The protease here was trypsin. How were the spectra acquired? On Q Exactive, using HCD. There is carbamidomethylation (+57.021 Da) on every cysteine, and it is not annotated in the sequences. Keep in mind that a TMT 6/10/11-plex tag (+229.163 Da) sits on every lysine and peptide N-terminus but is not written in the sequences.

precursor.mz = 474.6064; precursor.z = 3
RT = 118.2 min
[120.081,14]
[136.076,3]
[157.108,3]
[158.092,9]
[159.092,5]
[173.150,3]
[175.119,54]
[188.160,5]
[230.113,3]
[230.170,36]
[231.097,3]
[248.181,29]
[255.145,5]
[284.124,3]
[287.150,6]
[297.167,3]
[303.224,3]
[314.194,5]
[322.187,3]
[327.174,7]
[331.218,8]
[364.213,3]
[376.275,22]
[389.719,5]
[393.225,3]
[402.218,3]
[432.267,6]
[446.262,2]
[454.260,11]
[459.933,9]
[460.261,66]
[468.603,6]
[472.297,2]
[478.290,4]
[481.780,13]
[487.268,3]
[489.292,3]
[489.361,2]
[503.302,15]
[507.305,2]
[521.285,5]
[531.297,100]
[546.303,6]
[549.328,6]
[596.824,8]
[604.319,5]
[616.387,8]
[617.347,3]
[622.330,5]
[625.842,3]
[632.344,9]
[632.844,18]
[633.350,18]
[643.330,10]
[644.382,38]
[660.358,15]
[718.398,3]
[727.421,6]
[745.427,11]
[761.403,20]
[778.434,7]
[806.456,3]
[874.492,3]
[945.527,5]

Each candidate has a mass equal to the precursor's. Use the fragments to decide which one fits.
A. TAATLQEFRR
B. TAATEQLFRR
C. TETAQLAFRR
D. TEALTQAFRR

D. A count of matched b and y ions gives 4 for A, 4 for B, 8 for C and 13 for D.

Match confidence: firm
Fragment ions: 531.30 = b3, 460.26 = b2, 175.12 = y1, 644.38 = b4, 230.17 = tag ion, 761.40 = y6-NH3, 503.30 = a3, 660.36 = y5-NH3, 120.08 = immonium F, 481.78 = y8(2+), 745.43 = b5, 158.09 = y1-NH3, 616.39 = a4, 331.22 = b1, 778.43 = y6, 727.42 = b5-H2O, 432.27 = a2, 549.33 = y4, 546.30 = y9(2+), 468.60 = p-H2O(3+), 945.53 = y8-NH3, 389.72 = y6(2+), 314.19 = y2-NH3, 478.29 = y3, 230.11 = internal TQ, 874.49 = y7-NH3, 303.22 = a1, 157.11 = y1-H2O, 446.26 = y7(2+)